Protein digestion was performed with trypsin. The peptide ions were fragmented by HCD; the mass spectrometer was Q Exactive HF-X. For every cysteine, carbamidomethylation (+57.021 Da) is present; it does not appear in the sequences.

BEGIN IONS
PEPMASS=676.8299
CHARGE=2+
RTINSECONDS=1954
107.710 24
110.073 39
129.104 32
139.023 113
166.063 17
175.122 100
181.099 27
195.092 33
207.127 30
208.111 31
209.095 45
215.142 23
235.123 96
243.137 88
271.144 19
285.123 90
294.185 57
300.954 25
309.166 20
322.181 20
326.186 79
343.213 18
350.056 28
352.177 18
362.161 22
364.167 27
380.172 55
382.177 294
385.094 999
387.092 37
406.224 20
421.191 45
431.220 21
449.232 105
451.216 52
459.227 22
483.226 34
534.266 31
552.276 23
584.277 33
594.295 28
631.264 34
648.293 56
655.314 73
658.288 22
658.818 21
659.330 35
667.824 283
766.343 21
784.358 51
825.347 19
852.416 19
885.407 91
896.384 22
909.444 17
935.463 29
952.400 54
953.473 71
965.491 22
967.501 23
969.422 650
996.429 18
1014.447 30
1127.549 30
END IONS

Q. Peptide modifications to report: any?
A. Nope.

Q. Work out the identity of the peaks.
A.
- 382.177: y(3)
- 667.824: parent-H2O++
- 885.407: y(8)
- 285.123: y(2)
- 655.314: y(6)
- 953.473: b(9)-H2O
- 784.358: y(7)
- 209.095: b(2)-NH3
- 110.073: immonium H
- 483.226: y(4)
- 584.277: y(5)
- 208.111: b(2)-H2O
- 1014.447: y(9)
- 594.295: b(11)-H2O++
- 364.167: y(3)-H2O
- 552.276: b(5)-NH3
- 766.343: y(7)-H2O
- 322.181: b(3)-NH3
- 852.416: b(8)-H2O

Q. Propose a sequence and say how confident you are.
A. QPLETEATTPHE
Est. probability: 0.99

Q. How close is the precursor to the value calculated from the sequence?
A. +14.5 ppm, based on a calculated m/z of 676.8201.

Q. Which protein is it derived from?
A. Branched-chain amino acid ABC transporter (CKN69_04710, A0A2R8A3S2, Carnobacterium divergens), residues 245 to 256 (not unique: other genes encoding it, 1).

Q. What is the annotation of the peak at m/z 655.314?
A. At m/z 655.314 the ion is y(6), which denotes the last 6 residues (ATTPHE), charge 1+.